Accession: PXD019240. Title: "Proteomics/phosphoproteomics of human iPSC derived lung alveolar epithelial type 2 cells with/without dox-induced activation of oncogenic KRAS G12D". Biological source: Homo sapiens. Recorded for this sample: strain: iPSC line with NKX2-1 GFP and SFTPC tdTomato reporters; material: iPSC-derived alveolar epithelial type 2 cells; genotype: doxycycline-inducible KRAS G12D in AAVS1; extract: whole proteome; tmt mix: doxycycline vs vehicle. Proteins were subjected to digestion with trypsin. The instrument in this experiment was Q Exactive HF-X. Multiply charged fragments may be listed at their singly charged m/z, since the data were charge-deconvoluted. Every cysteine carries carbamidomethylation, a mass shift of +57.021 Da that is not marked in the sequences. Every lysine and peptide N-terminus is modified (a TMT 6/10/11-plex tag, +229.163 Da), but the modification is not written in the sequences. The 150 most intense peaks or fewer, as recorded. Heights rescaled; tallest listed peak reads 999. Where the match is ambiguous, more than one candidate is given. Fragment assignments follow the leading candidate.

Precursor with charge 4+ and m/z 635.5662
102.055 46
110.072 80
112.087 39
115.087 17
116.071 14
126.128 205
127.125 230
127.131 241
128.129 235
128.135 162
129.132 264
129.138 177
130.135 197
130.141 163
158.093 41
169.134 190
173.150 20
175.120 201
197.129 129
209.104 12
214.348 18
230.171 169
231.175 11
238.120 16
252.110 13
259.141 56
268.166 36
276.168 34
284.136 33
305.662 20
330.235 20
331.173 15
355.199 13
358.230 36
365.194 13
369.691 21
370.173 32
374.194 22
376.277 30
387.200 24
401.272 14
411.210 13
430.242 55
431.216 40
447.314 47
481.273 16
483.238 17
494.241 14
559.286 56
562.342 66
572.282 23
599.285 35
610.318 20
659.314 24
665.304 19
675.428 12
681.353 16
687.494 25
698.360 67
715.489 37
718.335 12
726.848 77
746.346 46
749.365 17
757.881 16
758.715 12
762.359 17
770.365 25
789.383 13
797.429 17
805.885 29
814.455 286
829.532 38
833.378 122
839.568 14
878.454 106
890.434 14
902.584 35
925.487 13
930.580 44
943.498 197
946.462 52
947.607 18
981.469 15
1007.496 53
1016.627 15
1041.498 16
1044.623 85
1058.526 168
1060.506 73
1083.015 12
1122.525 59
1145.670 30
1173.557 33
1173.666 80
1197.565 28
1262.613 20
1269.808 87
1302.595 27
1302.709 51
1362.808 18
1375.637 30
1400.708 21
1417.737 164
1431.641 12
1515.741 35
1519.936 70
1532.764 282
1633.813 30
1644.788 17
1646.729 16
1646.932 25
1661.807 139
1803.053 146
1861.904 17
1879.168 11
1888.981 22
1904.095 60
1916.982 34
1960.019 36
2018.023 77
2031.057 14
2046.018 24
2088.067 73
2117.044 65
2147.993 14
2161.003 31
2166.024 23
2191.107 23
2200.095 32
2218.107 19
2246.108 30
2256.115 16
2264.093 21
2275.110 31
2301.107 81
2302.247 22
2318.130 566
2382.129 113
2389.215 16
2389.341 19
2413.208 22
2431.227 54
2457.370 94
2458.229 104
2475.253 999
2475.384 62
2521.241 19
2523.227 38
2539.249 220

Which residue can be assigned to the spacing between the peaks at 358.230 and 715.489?
The step is 357.259; lysine (K) with a TMT 6/10/11-plex tag has residue mass 357.258 and matches it.

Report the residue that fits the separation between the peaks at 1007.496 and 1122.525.
It works out to 115.029, which fits aspartate (D) (residue mass 115.027).

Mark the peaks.
y1 +R at 175.120, y2 +T at 276.168, y4 +AM[Oxidation] at 494.241, y7 +VRE at 878.454, y8 +E at 1007.496, y9 +D at 1122.525, b1 +Q at 358.230, b2 +K at 715.489, b3 +N at 829.532, b4 +T at 930.580, b5 +N at 1044.623, b6 +E at 1173.666, b7 +E at 1302.709, b8 +D at 1417.737, b9 +D at 1532.764, b10 +E at 1661.807, b12 +VR at 1916.982, b13 +E at 2046.018, b14 +A at 2117.044, b15 +M[Oxidation] at 2264.093, y1-NH3 at 158.093, y2-NH3 at 259.141, y4-CH4SO at 430.242, y5-CH4SO at 559.286, y6-NH3 at 762.359, y7-CH4SO at 814.455, y7-NH3(2+) at 431.216, y8-CH4SO at 943.498, y9-CH4SO at 1058.526, y10-CH4SO at 1173.557, y11-CH4SO at 1302.595, y12-CH4SO at 1431.641, y14-CH4SO at 1646.729, y16-NH3(2+) at 1083.015, b8-NH3 at 1400.708, b9-NH3 at 1515.741, b9-H2O(2+) at 757.881, b10-NH3 at 1644.788, b15-CH4SO at 2200.095, a1 at 330.235, a2 at 687.494, a4 at 902.584, a5 at 1016.627, a6 at 1145.670, a10 at 1633.813, a12 at 1888.981, a13 at 2018.023, prec at 2539.249, E immonium at 102.055, R-NH3 immonium at 112.087, tag ion at 230.171, tag reporter at 126.128, tag reporter at 127.125, tag reporter at 127.131, tag reporter at 128.129, tag reporter at 128.135, tag reporter at 129.132, tag reporter at 129.138, tag reporter at 130.135, tag reporter at 130.141, tag ion isotope at 231.175

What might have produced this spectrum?
QKNTNEEDDEVREAM[Oxidation]TR
Match confidence: firm, 99%
Other candidates: none

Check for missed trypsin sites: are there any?
Missed cleavages: 2; C-terminal to K2 and R12.

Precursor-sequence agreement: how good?
A theoretical m/z of 635.5669 puts the error at -1.1 ppm.